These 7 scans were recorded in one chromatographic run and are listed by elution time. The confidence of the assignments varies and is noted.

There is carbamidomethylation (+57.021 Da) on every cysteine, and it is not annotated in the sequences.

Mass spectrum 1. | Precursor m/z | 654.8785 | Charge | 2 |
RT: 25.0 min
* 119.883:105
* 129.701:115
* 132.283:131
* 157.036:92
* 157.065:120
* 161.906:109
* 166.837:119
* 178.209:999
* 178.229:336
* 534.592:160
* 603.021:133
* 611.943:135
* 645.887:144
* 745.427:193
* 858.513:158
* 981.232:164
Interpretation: KGQHIK(gg)QLSR - possible, 60%
Interpreted peaks:
745.427  y5
858.513  y6

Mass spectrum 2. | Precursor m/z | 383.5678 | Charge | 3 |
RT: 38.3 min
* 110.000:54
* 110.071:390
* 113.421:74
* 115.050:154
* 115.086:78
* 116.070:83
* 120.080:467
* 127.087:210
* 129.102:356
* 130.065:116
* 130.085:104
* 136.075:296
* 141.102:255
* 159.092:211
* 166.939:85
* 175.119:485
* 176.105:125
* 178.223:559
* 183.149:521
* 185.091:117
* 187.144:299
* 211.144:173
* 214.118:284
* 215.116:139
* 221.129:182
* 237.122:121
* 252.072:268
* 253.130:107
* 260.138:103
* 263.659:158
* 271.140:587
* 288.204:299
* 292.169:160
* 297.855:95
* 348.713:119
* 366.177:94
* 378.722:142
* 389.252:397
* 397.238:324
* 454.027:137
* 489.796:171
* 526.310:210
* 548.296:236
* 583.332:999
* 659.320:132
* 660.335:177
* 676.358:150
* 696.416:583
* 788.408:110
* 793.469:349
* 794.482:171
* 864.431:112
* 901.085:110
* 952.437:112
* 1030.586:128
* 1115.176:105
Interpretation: IK(gg)PLGHTLR - confident, 99%
Error: -0.9 ppm
Intensity explained: 35%
Residues the ladder does not order: I1-K2
Interpreted peaks:
110.071  imm(H)
175.119  y1
263.659  y4 2+
288.204  y2
292.169  y5 2+
348.713  y6 2+
389.252  y3
397.238  y7 2+
526.310  y4
583.332  y5
696.416  y6
793.469  y7

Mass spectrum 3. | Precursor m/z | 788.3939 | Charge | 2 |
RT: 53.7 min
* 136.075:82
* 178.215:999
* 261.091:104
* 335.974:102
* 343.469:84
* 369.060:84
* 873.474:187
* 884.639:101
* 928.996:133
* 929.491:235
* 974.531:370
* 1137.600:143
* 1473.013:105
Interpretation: AGFYYTGVNDK(gg)VK - likely, 80%; AGFYYTGVNDKVK(gg) - unlikely, 10%
Interpreted peaks, taking the likeliest candidate:
136.075  imm(Y)
873.474  y7
974.531  y8
1137.600  y9

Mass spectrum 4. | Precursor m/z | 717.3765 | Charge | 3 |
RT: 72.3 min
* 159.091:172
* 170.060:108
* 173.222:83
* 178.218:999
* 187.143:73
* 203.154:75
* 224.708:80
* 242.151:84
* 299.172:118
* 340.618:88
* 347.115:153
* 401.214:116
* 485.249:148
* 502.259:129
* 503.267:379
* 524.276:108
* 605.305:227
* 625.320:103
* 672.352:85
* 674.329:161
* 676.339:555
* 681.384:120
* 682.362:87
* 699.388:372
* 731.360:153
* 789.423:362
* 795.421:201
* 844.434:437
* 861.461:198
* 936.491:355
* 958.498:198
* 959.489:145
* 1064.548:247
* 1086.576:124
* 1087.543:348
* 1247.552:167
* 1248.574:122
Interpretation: RGMTVEGLK(gg)QFIAAQGSSR - probable, 90%
Error: +0.7 ppm
Intensity explained: 35%
Residues the ladder does not order: R1-E6, A14-R19
Interpreted peaks:
605.305  y6
672.352  b11-H2O 2+
674.329  b6
676.339  y7
731.360  b7
789.423  y8
844.434  b8
936.491  y9
1064.548  y10
1086.576  b9

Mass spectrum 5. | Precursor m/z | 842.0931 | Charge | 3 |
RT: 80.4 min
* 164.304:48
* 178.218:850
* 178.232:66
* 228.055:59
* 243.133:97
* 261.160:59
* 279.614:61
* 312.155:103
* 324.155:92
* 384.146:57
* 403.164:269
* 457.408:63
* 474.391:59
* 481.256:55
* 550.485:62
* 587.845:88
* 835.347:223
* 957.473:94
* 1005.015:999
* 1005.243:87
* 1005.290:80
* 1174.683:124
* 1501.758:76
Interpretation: LECLPPEPSPDDPESVK(gg)IIFK - possible, 50%; LECLPPEPSPDDPESVKIIFK(gg) - unlikely, 10%
Interpreted peaks, taking the likeliest candidate:
243.133  b2
261.160  int(IF)
324.155  int(PPE)
403.164  b3
587.845  y9 2+
1005.015  y17 2+
1174.683  y9

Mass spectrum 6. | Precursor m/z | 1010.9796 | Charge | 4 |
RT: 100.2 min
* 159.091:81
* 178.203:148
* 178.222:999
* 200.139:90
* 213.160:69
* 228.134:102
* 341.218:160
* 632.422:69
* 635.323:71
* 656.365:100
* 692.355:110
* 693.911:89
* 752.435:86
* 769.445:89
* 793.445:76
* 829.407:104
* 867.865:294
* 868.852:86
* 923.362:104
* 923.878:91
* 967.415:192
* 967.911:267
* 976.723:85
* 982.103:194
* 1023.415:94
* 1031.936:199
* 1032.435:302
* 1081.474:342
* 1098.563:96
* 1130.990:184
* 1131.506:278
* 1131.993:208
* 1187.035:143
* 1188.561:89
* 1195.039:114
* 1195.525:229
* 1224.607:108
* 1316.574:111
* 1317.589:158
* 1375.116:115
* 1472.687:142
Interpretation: NLLTDVLLESPVDGWQVVEAQGEDNMETEHGSK(gg)MR - probable, 90%
Error: +0.0 ppm
Intensity explained: 48%
Residues the ladder does not order: N1-L2, T4-V6, L8-D13, G14-W15, A20-Q21, G22-M26, E27-E29, S32-R35
Interpreted peaks:
159.091  imm(W)
200.139  a2
228.134  b2
341.218  b3
635.323  y4
656.365  b6
692.355  y5
769.445  b7
829.407  y6
867.865  y14 2+
923.362  y15-NH3 2+
967.415  y16 2+
967.911  y16 2+ isotope
1023.415  y17-NH3 2+
1031.936  y17 2+
1032.435  y17 2+ isotope
1081.474  y18 2+
1130.990  y19 2+
1188.561  y9
1195.039  y20 2+
1316.574  y22 2+

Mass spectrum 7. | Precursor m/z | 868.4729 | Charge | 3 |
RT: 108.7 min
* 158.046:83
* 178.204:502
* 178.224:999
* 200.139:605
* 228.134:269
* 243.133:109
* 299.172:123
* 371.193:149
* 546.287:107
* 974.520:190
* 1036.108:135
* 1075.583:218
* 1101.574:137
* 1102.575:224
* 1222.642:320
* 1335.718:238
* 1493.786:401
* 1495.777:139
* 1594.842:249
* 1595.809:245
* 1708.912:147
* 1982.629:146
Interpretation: NILEQINALTGTLFTSK(gg)VLEER - probable, 90%
Error: +0.1 ppm
Intensity explained: 52%
Residues the ladder does not order: N1-I2, L3-L9, G11-T12, S16-V18, L19-R22
Interpreted peaks:
200.139  a2
228.134  b2
243.133  int(LE)
299.172  int(INA)
371.193  int(LEQ)
546.287  y4
974.520  y7
1075.583  y8
1222.642  y9
1335.718  y10
1493.786  y12
1594.842  y13

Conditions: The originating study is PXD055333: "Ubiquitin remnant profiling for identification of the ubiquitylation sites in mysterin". Organism: Homo sapiens. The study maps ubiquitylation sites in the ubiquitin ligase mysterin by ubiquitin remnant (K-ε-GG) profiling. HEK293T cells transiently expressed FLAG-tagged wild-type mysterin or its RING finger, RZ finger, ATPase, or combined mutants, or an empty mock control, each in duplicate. Sample details: strain: HEK293T; material: cells; genotype: mysterin RING finger mutant (H4014N) overexpression; extract: K-ε-GG ubiquitin remnant peptide enrichment. The proteins were cleaved with trypsin. Setup: Orbitrap Fusion Lumos, HCD.